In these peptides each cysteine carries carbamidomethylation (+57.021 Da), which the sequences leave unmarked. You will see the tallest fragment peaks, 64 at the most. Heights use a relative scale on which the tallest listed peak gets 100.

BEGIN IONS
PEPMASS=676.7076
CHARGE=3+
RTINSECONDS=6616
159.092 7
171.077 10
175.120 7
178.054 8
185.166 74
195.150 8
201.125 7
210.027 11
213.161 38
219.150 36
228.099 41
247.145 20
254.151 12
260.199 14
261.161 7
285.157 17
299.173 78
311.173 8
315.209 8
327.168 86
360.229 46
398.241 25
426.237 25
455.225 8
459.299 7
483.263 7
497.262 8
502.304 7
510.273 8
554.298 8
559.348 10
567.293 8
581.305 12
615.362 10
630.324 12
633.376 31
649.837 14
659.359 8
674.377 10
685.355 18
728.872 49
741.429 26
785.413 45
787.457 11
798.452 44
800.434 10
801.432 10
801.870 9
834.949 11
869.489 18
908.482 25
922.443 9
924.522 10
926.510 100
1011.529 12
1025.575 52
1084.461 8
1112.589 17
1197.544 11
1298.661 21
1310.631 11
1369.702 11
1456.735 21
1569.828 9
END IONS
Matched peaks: 260.199 is y2; 559.348 is y5; 674.377 is y6; 924.522 is y8; 1298.661 is y12; 649.837 is y12^2; 1369.702 is y13; 685.355 is y13^2; 1456.735 is y14; 728.872 is y14^2; 1569.828 is y15; 785.413 is y15^2; 834.949 is y16^2; 908.482 is y17^2; 213.161 is b2; 360.229 is b3; 459.299 is b4; 195.150 is b2-H2O; 185.166 is a2
Hits:
  VIFVISAGETSHLDGEILK (confidence 99%)
Modified residues: none
Calculated mass: 2027.0939 Da
Mass error: +3.5 ppm
Bonds covered: 10 of 18
Species: Homo sapiens
Measured neutral mass: 2027.101 Da
Residues whose order the peaks leave open: V1-I2, G8-S11, H12-L13, G15-I17, L18-K19

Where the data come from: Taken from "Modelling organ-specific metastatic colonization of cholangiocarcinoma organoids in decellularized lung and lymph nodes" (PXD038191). Species sampled: Homo sapiens. The sample: material: decellularized lung tissue. The peptides result from digestion with trypsin. Mass spectrometer Orbitrap Fusion Lumos, fragmentation HCD.